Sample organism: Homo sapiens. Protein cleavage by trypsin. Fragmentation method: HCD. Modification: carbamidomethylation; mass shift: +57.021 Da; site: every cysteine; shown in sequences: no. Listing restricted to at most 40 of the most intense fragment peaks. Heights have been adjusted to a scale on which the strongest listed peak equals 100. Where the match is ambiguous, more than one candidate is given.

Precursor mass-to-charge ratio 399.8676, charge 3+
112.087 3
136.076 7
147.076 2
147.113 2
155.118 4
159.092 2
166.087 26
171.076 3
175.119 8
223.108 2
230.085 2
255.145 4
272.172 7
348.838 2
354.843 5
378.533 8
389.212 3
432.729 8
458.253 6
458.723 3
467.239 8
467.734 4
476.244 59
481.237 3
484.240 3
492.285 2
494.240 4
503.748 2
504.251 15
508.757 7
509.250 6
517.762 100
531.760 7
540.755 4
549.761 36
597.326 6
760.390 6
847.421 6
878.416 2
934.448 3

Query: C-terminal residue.
R, that is, arginine.

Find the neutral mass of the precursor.
Neutral mass: 1196.581 Da; formula: (m/z − 1.00728) × 3.

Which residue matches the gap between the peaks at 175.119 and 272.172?
The residue matching the gap of 97.053 is proline (P), residue mass 97.053.

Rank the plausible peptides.
VM[Oxidation]SSYRWPR 99%

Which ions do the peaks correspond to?
imm R-NH3 112.087 | imm Y 136.076 | imm W 159.092 | y1 175.119 | y2-NH3 255.145 | y2 272.172 | p-CH4SO^3 378.533 | y5^2 389.212 | y6^2 432.729 | y3 458.253 | y7-H2O^2 467.239 | y7-NH3^2 467.734 | y7^2 476.244 | internal SSYR 494.240 | y8-CH4SO^2 517.762 | y8-H2O^2 540.755 | y8^2 549.761 | y4-NH3 597.326 | y5-NH3 760.390 | y6-NH3 847.421 | y7-NH3 934.448

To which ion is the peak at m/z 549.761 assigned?
m/z 549.761 is labelled y8^2, which refers to the last 8 residues (MSSYRWPR), charge 2+.